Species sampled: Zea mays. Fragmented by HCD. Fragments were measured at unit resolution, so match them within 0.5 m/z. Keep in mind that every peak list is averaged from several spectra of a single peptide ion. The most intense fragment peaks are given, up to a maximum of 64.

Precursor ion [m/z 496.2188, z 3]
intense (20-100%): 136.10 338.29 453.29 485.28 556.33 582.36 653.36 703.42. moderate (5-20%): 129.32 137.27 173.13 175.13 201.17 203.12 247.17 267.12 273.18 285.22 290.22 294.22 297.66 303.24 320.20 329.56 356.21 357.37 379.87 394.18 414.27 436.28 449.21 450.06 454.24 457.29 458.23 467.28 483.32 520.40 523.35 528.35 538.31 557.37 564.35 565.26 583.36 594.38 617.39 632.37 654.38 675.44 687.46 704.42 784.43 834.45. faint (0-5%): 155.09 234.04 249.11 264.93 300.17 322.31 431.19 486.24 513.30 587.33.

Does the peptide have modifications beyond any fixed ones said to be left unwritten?
None to report.

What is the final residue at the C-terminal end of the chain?
Aspartate (D).

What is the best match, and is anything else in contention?
1. AFHEAFMAEYRD (prob. 99%)

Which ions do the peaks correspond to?
y2 at 290.22, y3 at 453.29, y4 at 582.36, y5 at 653.36, y6 at 784.43, b3 at 356.21, b4 at 485.28, b5 at 556.33, b6 at 703.42, b7 at 834.45, y2-NH3 at 273.18, y3-NH3 at 436.28, y4-H2O at 564.35, b2-H2O at 201.17, b3-H2O at 338.29, b4-H2O at 467.28, b5-H2O at 538.31, a5 at 528.35, imm. Y at 136.10, y3 isotope at 454.24, b4 isotope at 486.24, b5 isotope at 557.37, y4 isotope at 583.36, y5 isotope at 654.38, b6 isotope at 704.42

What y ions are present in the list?
y2, y3, y4, y5 and y6.

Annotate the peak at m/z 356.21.
The peak at m/z 356.21 is b3: the first 3 residues (AFH), charge 1+.